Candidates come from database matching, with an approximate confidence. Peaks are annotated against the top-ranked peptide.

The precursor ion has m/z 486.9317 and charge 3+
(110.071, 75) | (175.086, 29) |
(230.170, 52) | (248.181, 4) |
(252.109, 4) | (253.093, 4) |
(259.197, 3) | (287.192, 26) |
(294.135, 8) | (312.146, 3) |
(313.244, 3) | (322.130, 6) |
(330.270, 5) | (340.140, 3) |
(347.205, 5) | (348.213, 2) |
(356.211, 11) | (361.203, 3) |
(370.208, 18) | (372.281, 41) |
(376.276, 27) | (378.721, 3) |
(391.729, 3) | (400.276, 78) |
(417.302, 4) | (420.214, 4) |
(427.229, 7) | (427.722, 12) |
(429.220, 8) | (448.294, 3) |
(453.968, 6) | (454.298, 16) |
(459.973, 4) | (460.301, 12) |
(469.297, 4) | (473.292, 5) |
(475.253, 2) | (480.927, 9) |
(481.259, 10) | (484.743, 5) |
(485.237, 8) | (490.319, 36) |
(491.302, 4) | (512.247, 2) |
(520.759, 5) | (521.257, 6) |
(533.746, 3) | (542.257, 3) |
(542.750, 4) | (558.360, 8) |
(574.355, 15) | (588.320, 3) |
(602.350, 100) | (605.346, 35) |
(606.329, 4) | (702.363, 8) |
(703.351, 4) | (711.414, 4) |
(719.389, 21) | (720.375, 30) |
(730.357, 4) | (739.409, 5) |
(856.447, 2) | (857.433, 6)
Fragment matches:
376.276: y1 +K[+229.1629]
491.302: y2 +D
605.346: y3 +N
485.237: y6 2+ +C[+47.9847]GR
490.319: b2 +[+229.1629]-FL
427.722: b5 2+ +C[+47.9847]GR
484.743: b6 2+ +N
542.257: b7 2+ +D
473.292: y2-H2O
588.320: y3-NH3
533.746: b7-NH3 2+
480.927: precursor-H2O 3+
481.259: precursor-NH3 3+
230.170: intact tag
Potential peptides:
1) [+229.1629]-FLC[+47.9847]GRNDK[+229.1629] [high, 85%]
Calculated mass: 1457.7702 Da
Precursor mass error: +2.1 ppm
Intensity explained: 25%
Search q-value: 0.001
Source protein: Mitogen-activated protein kinase kinase kinase kinase 4 (Map4k4, P97820)
Position in protein: 1199-1206
Protein's organism: Mus musculus
Residues whose order the peaks leave open: F1-L2, C3-R5

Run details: The sample was prepared from Mus musculus. Experimental condition: strain: C57BL/6J; material: quadriceps muscle; extract: TiO2 phosphopeptide enrichment (acetyl-lysine flow-through); sex: female; mixed groups: young, aged, aged + Corylin, pooled reference. The digest was prepared with trypsin. Spectrometer: Orbitrap Fusion Lumos.